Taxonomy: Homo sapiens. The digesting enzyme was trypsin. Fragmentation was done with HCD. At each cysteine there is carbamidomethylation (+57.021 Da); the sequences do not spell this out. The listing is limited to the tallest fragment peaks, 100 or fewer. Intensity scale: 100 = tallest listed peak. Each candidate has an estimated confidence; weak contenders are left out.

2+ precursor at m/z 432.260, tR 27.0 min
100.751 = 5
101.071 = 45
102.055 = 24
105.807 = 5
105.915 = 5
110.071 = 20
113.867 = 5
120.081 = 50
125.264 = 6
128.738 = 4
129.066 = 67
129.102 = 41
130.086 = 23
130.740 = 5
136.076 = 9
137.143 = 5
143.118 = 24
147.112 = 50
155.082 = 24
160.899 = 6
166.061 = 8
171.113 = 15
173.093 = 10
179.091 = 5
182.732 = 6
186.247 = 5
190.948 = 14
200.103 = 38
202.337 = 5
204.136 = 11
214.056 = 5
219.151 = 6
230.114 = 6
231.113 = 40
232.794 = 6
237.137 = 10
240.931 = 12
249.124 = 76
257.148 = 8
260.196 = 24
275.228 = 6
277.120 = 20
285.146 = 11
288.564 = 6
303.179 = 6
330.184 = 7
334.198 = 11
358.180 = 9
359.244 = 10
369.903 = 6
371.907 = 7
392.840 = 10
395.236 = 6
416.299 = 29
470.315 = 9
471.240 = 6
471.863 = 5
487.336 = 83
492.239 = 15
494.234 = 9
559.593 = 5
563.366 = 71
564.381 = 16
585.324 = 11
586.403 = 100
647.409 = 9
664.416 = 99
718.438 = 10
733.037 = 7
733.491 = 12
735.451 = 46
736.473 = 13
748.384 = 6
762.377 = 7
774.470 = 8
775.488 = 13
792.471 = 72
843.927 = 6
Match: AGATFRLK
Match probability: 0.99
Modifications: none | Theoretical neutral mass: 862.5025 Da | Explained intensity: 54% | Protein's organism: Homo sapiens | Residues whose order the peaks leave open: none
Peak labels: 664.416 is y5; 249.124 is internal TF; 792.471 is y7; 563.366 is y4; 129.066 is b2; 120.081 is immonium F; 147.112 is y1; 735.451 is y6; 101.071 is a2; 129.102 is y1-H2O; 231.113 is internal TF-H2O; 200.103 is b3; 416.299 is y3; 155.082 is internal AT-H2O; 260.196 is y2; 130.086 is y1-NH3; 173.093 is internal AT; 774.470 is y7-H2O; 230.114 is internal GAT